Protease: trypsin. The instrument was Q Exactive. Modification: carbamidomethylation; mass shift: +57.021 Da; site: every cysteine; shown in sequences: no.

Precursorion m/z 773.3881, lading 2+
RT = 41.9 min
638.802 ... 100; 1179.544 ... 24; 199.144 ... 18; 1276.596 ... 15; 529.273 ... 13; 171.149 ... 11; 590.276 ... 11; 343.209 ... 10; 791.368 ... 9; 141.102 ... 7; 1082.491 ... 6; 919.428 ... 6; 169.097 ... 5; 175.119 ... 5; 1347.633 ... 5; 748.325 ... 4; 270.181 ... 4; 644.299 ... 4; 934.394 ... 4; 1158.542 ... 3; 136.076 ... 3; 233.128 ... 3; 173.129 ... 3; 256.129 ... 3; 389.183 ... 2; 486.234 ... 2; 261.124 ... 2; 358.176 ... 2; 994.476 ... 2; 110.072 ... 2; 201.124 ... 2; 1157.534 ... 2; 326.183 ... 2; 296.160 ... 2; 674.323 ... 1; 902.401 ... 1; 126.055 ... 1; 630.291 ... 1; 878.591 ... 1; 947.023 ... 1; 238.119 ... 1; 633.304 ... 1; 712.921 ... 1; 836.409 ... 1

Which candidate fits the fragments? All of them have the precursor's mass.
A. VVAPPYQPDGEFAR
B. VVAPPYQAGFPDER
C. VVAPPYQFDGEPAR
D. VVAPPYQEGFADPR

It's C: VVAPPYQFDGEPAR. b and y ions matched: 12 for A, 12 for B, 15 for C and 12 for D.

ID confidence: secure, 99%
Peak annotations: 136.08 (imm. Y), 141.10 (AP-28 internal), 169.10 (AP internal), 171.15 (a2), 175.12 (y1), 199.14 (b2), 233.13 (PY-28 internal), 261.12 (PY internal), 270.18 (b3), 326.18 (y3-17), 343.21 (y3), 358.18 (PPY internal), 389.18 (PYQ internal), 486.23 (PPYQ internal), 529.27 (y5), 590.28 (y10^2+), 630.29 (y11-17^2+), 633.30 (PPYQF internal), 638.80 (y11^2+), 644.30 (y6), 674.32 (y12^2+), 791.37 (y7), 902.40 (y8-17), 919.43 (y8), 1082.49 (y9), 1179.54 (y10), 1276.60 (y11), 1347.63 (y12)